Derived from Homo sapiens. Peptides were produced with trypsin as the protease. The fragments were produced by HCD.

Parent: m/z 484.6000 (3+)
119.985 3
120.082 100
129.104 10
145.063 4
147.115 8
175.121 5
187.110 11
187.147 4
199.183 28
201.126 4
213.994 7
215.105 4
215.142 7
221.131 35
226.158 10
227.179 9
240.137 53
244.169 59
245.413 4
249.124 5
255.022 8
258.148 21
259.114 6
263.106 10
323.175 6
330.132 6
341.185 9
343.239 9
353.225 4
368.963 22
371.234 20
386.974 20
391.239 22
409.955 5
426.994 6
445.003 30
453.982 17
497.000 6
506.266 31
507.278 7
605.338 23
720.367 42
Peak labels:
147.12	y(1)
244.17	y(2)
391.24	y(3)
506.27	y(4)
605.34	y(5)
720.37	y(6)
145.06	b(2)
258.15	b(3)
371.23	b(4)
129.10	y(1)-18
226.16	y(2)-18
240.14	b(3)-18
353.23	b(4)-18
343.24	a(4)
187.11	DV-28 internal
187.15	IT-28 internal
199.18	LI-28 internal
201.13	SL internal
215.11	DV internal
215.14	IT internal
221.13	TF-28 internal
227.18	LI internal
249.12	TF internal
263.11	FD internal
330.13	DVD internal
120.08	imm. F
Proposed sequence: GSLIITFDVDFPK - high
Bonds covered: 9 of 12
Species: Homo sapiens
Neutral mass: 1450.778 Da
Order taken from the database: G1-S2, I5-F7